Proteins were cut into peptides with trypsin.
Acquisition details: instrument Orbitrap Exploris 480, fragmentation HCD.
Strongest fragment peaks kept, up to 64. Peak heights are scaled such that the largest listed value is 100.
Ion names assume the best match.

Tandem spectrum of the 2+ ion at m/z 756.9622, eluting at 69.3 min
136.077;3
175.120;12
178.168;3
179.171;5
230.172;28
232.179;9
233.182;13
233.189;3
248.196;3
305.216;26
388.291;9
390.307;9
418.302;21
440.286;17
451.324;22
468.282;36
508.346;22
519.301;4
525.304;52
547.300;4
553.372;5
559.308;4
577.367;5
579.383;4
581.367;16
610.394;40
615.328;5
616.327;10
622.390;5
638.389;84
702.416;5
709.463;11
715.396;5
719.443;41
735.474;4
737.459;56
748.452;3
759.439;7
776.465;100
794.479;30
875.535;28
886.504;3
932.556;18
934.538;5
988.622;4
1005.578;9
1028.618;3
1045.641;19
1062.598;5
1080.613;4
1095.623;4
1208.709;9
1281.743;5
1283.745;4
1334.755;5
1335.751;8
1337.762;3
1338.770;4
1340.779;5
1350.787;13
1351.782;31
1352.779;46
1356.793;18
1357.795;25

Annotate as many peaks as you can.
776.47	y5
638.39	b3
737.46	b4
525.30	b2
719.44	y4
610.39	a3
468.28	b1
794.48	b5
875.54	y6
305.22	tag ion
451.32	y1
508.35	y2
1045.64	y8
440.29	a1
709.46	a4
1005.58	b7
759.44	y5-NH3
702.42	y4-NH3
1062.60	b8
622.39	y3
988.62	y7
748.45	precursor-NH3 2+
136.08	Y immonium
1028.62	y8-NH3

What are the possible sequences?
  [TMTpro]-YGLVGPNGK[TMTpro], probability 99%

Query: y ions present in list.
y1, y2, y3, y4, y5, y6, y7 and y8.

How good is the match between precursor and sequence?
The theoretical m/z is 756.9551, which gives an error of +9.3 ppm.